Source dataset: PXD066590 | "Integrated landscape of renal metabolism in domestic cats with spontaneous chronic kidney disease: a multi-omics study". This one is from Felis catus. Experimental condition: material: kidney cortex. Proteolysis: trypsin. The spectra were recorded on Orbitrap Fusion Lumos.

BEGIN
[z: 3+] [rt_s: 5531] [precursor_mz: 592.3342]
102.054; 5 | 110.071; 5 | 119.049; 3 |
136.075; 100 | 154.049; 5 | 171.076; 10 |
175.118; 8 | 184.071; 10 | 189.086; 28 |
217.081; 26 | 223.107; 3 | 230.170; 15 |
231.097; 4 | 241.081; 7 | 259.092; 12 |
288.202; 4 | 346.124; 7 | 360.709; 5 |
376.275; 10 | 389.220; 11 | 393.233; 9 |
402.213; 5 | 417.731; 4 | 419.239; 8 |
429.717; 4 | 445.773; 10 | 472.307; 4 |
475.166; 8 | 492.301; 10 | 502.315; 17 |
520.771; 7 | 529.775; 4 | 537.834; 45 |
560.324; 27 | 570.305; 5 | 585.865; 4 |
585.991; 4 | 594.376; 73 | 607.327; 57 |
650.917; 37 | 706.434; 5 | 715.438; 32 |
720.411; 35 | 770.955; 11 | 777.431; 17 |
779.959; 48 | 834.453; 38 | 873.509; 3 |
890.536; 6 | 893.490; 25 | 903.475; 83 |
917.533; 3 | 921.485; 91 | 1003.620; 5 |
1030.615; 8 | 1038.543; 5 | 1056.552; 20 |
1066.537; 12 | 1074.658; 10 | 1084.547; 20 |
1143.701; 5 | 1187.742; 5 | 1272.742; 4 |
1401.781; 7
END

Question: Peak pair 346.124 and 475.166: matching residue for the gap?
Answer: Observed difference: 129.042. Matching residue: glutamate (E). Residue mass: 129.043.

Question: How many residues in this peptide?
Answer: It has 13 residues.

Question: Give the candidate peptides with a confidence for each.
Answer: SEEEILAINK[+229.1629]PFR
How sure: 0.99

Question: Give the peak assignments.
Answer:
102.05	imm E
175.12	y(1)
189.09	a(2)
217.08	b(2)
230.17	intact tag
346.12	b(3)
402.21	y(3)-17
419.24	y(3)
445.77	y(5)^2
475.17	b(4)
502.32	y(6)^2
537.83	y(7)^2
585.87	y(8)-17^2
594.38	y(8)^2
650.92	y(9)^2
706.43	y(10)-18^2
715.44	y(10)^2
770.96	y(11)-18^2
779.96	y(11)^2
873.51	y(5)-17
890.54	y(5)
1003.62	y(6)
1074.66	y(7)
1187.74	y(8)

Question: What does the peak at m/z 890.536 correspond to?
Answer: The signal at m/z 890.536 corresponds to y(5), namely the last 5 residues (NKPFR), charge 1+.

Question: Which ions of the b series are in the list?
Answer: b2, b3 and b4.

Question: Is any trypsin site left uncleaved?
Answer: Zero.